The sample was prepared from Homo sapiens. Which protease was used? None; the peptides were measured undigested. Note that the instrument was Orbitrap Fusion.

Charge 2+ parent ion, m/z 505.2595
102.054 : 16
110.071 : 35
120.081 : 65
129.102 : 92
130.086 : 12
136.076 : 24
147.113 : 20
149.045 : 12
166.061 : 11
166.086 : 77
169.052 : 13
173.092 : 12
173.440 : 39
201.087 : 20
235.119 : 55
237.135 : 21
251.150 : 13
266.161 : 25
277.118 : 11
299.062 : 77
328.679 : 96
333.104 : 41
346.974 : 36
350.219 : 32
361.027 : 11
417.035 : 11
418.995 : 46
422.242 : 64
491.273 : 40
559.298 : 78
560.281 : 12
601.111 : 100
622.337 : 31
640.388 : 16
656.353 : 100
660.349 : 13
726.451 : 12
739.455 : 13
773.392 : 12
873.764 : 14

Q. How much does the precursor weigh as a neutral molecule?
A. The value is 1008.504 Da, the product of (m/z − 1.00728) and 2.

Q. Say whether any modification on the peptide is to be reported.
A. The answer is yes: cyclisation to pyroglutamate on the N-terminus.

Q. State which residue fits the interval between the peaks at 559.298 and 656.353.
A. Measured gap 97.055 versus residue mass 97.053: a match to proline (P).

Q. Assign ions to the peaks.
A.
166.086 → y1 +F
422.242 → y4 +KGA
559.298 → y5 +H
656.353 → y6 +P
328.679 → y6(2+)
773.392 → b7
491.273 → int(PHKGA)
102.054 → immonium E
110.071 → immonium H
120.081 → immonium F

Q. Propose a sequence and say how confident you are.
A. (pyro)-QEIPHKGAF (confidence 99%)

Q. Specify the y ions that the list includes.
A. y1, y4, y5 and y6.

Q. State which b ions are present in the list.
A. b7.

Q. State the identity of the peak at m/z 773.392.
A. At m/z 773.392 the ion is b7, which denotes the first 7 residues (QEIPHKG), charge 1+.